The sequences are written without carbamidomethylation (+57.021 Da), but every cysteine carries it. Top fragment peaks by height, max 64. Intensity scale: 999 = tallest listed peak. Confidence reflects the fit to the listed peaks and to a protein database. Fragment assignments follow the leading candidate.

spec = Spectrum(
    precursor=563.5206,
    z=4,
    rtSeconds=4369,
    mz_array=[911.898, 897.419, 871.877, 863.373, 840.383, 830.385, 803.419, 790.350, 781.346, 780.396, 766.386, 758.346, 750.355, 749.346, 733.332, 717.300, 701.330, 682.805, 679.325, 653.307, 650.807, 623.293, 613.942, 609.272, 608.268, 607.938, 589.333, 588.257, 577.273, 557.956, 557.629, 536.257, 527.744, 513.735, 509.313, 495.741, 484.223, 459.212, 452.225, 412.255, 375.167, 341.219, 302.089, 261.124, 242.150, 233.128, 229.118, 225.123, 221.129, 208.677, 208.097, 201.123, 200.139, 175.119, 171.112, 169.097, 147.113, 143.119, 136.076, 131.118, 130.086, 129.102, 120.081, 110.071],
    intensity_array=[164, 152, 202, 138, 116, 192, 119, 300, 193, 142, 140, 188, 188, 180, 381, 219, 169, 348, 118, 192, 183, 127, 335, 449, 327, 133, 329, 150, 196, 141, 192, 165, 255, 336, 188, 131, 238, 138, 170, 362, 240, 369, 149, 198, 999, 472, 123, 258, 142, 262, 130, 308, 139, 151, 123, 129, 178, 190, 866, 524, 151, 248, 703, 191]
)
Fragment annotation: y1+ +R 175.119; y3+ +HM(ox) 459.212; y4+ +E 588.257; y5+ +E 717.300; y6+ +L 830.385; y7++ +H 484.223; y8++ +S 527.744; y9++ +Y 609.272; y10++ +F 682.805; y11++ +T 733.332; y12++ +N 790.350; y13++ +Y 871.877; y14+++ +P 613.942; b2+ +LQ 242.150; b3+ +V 341.219; b4+ +A 412.255; b5+ +P 509.313; y6-CH4SO+ 766.386; y7-CH4SO++ 452.225; y8-CH4SO++ 495.741; y9-CH4SO++ 577.273; y10-CH4SO++ 650.807; y11-CH4SO++ 701.330; y12-H2O++ 781.346; y13-NH3++ 863.373; y14-NH3++ 911.898; b2-NH3+ 225.123; int(VA-CO) 143.119; int(AP) 169.097; int(VA) 171.112; int(PY-CO) 233.128; int(PY) 261.124; int(PYN) 375.167; imm H 110.071; imm F 120.081; imm Y 136.076
Match: LQVAPYNTFYSHLEEHM(ox)R
Estimated probability: 99%
Chemical formula: C101H147N27O30S | Share of listed intensity explained: 65% | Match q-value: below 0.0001 | Precursor neutral mass: 2250.053 Da

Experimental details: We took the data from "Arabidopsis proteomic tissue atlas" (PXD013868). This sample is of Arabidopsis thaliana origin. Conditions of this sample: strain: Columbia-0; genotype: wild type. The digest was prepared with trypsin. Mass spectrometer: Q Exactive HF. Fragmentation method: HCD.